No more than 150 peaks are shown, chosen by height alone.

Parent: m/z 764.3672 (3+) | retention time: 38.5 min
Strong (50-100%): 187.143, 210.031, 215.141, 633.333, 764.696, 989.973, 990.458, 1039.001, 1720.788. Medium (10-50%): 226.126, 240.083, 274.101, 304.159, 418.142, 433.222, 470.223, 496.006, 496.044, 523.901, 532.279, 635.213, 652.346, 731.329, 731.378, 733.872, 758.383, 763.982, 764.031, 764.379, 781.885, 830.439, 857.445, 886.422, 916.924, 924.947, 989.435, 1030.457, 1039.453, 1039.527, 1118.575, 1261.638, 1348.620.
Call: TLVEQC(cam)VNNDKDELTVEER [0.90]
Formula: C93H155N27O38S | Matched intensity: 28% | Observed mass: 2290.080 Da
Annotated peaks:
* 304.159 = y2 +ER
* 532.279 = y4 +VE
* 990.458 = y8
* 1118.575 = y9 +K
* 1720.788 = y14
* 989.435 = y16^2+ +EQ
* 215.141 = b2 +TL
* 731.329 = b6
* 857.445 = y7-H2O
* 1030.457 = y17-NH3^2+
* 187.143 = a2

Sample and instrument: Peptides were produced with trypsin as the protease.